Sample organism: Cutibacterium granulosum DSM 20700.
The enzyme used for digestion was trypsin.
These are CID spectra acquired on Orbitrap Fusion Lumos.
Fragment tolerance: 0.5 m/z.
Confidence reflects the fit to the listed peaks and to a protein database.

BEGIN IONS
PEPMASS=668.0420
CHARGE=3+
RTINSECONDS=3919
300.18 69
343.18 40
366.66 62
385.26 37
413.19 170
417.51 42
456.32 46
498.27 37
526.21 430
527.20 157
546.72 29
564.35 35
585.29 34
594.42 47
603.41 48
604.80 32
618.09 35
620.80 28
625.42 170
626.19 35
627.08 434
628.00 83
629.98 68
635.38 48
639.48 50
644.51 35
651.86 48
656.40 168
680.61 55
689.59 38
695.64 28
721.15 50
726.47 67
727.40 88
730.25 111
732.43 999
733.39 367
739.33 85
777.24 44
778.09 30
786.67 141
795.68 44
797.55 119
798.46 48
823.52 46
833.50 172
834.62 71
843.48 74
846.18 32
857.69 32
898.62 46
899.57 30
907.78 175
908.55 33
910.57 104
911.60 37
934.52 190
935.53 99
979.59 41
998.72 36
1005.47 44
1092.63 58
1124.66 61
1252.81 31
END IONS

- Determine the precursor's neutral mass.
  Result 2001.104 Da; calc: (m/z − 1.00728) × 3.

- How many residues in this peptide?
  Residue count: 21.

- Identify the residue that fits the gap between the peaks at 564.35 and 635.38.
  Here the gap is 71.03, a match for alanine (A) with its residue mass of 71.04.

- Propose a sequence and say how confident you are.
  VAELIVTALSATTPATTASGK
Reliability: 0.99

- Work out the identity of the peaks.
  564.35 y6+; 635.38 y7+; 732.43 y8+; 833.50 y9+; 934.52 y10+; 1005.47 y11+; 1092.63 y12+; 546.72 y12++; 603.41 y13++; 689.59 y15++; 739.33 y16++; 795.68 y17++; 300.18 b3+; 413.19 b4+; 625.42 b6+; 726.47 b7+; 797.55 b8+; 910.57 b9+; 786.67 y17-H2O++; 907.78 y19-H2O++; 979.59 b10-H2O+; 627.08 b13-H2O++; 385.26 a4+; 526.21 b5+ or b11-H2O++; 733.39 y8+ M+1; 798.46 b8+ M+1; 834.62 y9+ M+1; 911.60 b9+ M+1; 935.53 y10+ M+1